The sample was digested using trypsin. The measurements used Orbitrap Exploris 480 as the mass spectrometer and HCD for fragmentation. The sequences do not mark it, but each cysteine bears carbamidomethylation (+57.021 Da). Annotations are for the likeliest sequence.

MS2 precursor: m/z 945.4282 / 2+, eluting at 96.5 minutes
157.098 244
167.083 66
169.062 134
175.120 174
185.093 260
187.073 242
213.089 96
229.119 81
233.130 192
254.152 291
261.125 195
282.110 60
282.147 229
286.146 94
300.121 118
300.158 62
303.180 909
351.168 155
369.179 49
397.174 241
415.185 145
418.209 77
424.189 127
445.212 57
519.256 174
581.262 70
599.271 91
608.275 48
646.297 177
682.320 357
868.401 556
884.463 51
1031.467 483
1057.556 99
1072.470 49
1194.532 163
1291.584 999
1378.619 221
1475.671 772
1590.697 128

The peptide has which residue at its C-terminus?
Arginine, R.

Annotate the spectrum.
175.120 y1+, 303.180 y2+, 418.209 y3+, 519.256 y4+, 682.320 y5+, 868.401 y6+, 1031.467 y7+, 1194.532 y8+, 1291.584 y9+, 646.297 y9++, 1378.619 y10+, 1475.671 y11+, 1590.697 y12+, 187.073 b2+, 300.158 b3+, 415.185 b4+, 599.271 b6+, 169.062 b2-H2O+, 282.147 b3-H2O+, 397.174 b4-H2O+, 581.262 b6-H2O+, 157.098 int. PS-CO, 167.083 int. PS-H2O, 185.093 int. PS, 213.089 int. DP, 229.119 int. ID, 233.130 int. PY-CO, 261.125 int. PY, 282.110 int. DPS-H2O, 300.121 int. DPS, 424.189 int. PYY, 445.212 int. PSPY, 608.275 int. PSPYY

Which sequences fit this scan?
EGIDPSPYYWYTDQR
Conf.: confident

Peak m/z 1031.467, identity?
Ion y7+ is the peak at m/z 1031.467: the last 7 residues (YWYTDQR), charge 1+.